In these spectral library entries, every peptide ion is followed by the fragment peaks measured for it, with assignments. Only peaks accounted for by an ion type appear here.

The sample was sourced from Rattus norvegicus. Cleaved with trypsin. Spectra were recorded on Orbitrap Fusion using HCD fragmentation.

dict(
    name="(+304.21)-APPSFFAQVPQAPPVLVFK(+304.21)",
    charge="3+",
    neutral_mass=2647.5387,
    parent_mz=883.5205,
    x=[120.081, 197.129, 226.119, 297.155, 305.215, 310.212, 348.257, 376.251, 407.265, 451.320, 506.335, 552.361, 598.388, 639.377, 657.388, 697.456, 804.457, 810.539, 951.526, 1006.658, 1022.562, 1103.712, 1150.623],
    intensity=[999, 150, 501, 160, 537, 122, 868, 782, 286, 827, 109, 626, 548, 264, 223, 250, 596, 246, 161, 216, 143, 375, 215],
    annotation=["immonium F", "int VP", "int PQ", "int PQA", "tag ion", "int PVL", "a(1)", "b(1)", "int PPVL", "y(1)", "int PPVLV", "y(7)++", "y(2)", "b(4)-H2O", "b(4)", "y(3)", "b(5)", "y(4)", "b(6)", "y(6)", "b(7)", "y(7)", "b(8)"]
)
Assignment confidence: very high, 99%

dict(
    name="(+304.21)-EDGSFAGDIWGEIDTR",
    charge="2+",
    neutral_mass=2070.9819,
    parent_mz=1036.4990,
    x=[120.081, 158.092, 159.092, 175.119, 259.140, 276.166, 305.214, 406.262, 434.257, 504.277, 549.284, 693.335, 812.410, 840.404, 876.419, 911.444, 989.503, 1083.489, 1161.553, 1523.707],
    intensity=[121, 68, 132, 303, 64, 999, 292, 74, 172, 68, 252, 81, 60, 59, 48, 67, 316, 204, 78, 198],
    annotation=["immonium F", "y(1)-NH3", "immonium W", "y(1)", "y(2)-NH3", "y(2)", "tag ion", "a(1)", "b(1)", "y(4)", "b(2)", "b(4)", "a(5)", "b(5)", "y(7)", "b(6)", "y(8)", "b(8)", "y(10)", "y(14)"]
)
Assignment confidence: very high, 99%

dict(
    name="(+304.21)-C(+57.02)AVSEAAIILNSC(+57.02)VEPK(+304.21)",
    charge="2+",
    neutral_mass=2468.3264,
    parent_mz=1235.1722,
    x=[288.118, 305.214, 451.320, 465.245, 508.287, 536.282, 548.372, 607.354, 635.350, 659.404, 677.412, 722.383, 776.482, 823.427, 833.412, 851.424, 894.467, 922.461, 993.498, 1023.543, 1078.591, 1106.582, 1219.666, 1250.674, 1332.754],
    intensity=[30, 182, 242, 197, 55, 178, 999, 47, 235, 95, 50, 90, 33, 36, 44, 160, 39, 264, 403, 72, 43, 248, 119, 78, 54],
    annotation=["int SEA", "tag ion", "y(1)", "b(1)", "a(2)", "b(2)", "y(2)", "a(3)", "b(3)", "y(3)-H2O", "y(3)", "b(4)", "y(4)", "a(5)", "b(5)-H2O", "b(5)", "a(6)", "b(6)", "b(7)", "y(6)", "a(8)", "b(8)", "b(9)", "y(8)", "b(10)"]
)
Assignment confidence: very high, 99%

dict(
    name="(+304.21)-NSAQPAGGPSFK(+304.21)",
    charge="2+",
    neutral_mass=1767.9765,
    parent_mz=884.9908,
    x=[283.140, 305.214, 391.262, 419.257, 451.320, 467.223, 478.294, 488.278, 506.289, 532.806, 549.331, 559.315, 577.326, 587.830, 598.388, 677.390, 685.419, 687.374, 688.359, 705.384, 782.472, 802.436, 839.494, 845.479, 873.474, 876.482, 896.515, 930.495, 967.552, 970.492, 987.517, 1046.594, 1064.605, 1174.653, 1175.637, 1318.670],
    intensity=[33, 214, 57, 294, 491, 27, 87, 26, 261, 49, 139, 62, 502, 37, 186, 271, 45, 26, 39, 999, 302, 53, 182, 51, 151, 67, 314, 84, 79, 26, 125, 58, 687, 30, 71, 29],
    annotation=["int PAGG", "tag ion", "a(1)", "b(1)", "y(1)", "int PAGGPS", "a(2)", "b(2)-H2O", "b(2)", "y(8)++", "a(3)", "b(3)-H2O", "b(3)", "y(9)-H2O++", "y(2)", "a(4)", "y(3)", "b(4)-H2O", "b(4)-NH3", "b(4)", "y(4)", "b(5)", "y(5)", "a(6)", "b(6)", "precursor-NH3++", "y(6)", "b(7)", "y(7)", "b(8)-NH3", "b(8)", "y(8)-H2O", "y(8)", "y(9)-H2O", "y(9)-NH3", "b(11)"]
)
Assignment confidence: very high, 99%

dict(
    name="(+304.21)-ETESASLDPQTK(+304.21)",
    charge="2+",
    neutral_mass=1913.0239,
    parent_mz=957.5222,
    x=[305.214, 406.262, 434.257, 451.320, 535.304, 552.367, 636.351, 664.346, 680.426, 751.378, 759.467, 777.478, 822.415, 891.436, 892.504, 909.447, 948.512, 1004.521, 1005.587, 1022.529, 1092.621, 1119.548, 1137.558],
    intensity=[275, 94, 294, 825, 81, 228, 40, 132, 31, 115, 92, 999, 126, 49, 72, 137, 53, 48, 35, 52, 39, 62, 625],
    annotation=["tag ion", "a(1)", "b(1)", "y(1)", "b(2)", "y(2)", "a(3)", "b(3)", "y(3)", "b(4)", "y(4)-H2O", "y(4)", "b(5)", "b(6)-H2O", "y(5)", "b(6)", "precursor-H2O++", "b(7)-H2O", "y(6)", "b(7)", "y(7)", "b(8)-H2O", "b(8)"]
)
Assignment confidence: very high, 99%